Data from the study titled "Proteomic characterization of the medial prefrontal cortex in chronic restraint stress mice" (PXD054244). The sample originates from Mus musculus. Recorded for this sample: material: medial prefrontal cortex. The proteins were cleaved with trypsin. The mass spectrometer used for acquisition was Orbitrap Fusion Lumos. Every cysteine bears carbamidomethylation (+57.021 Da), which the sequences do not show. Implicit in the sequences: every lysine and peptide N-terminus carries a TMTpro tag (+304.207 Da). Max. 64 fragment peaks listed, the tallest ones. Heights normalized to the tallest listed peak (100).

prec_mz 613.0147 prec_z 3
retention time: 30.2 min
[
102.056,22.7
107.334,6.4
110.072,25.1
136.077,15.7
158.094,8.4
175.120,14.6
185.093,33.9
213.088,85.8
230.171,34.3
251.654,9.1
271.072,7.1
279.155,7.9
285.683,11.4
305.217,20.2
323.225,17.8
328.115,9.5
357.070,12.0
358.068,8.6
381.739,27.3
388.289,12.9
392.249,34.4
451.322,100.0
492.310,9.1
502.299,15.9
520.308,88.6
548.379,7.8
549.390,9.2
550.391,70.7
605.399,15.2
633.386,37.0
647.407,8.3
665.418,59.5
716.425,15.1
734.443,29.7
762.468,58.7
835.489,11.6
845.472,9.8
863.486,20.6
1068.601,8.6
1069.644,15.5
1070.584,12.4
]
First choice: SQITEPDPDVK 99%
Chemical formula: C68[13C]14H135N15[15N]4O27 | Monoisotopic mass: 1836.0126 Da | Matched intensity: 76% | Protein match: Protein IMPACT (Impact, O55091) | Residues: 117-127 | Organism: Mus musculus | Observed mass: 1836.022 Da | Stretches of unproven order: P6-D7
Assignments:
102.056,imm E
185.093,int. PD-CO
213.088,int. PD
305.217,cleaved tag
328.115,int. DPD
381.739,y4(2+)
392.249,b1
451.322,y1
492.310,a2
502.299,b2-H2O
520.308,b2
550.391,y2
605.399,a3
633.386,b3
647.407,y3-H2O
665.418,y3
716.425,b4-H2O
734.443,b4
762.468,y4
835.489,a5
845.472,b5-H2O
863.486,b5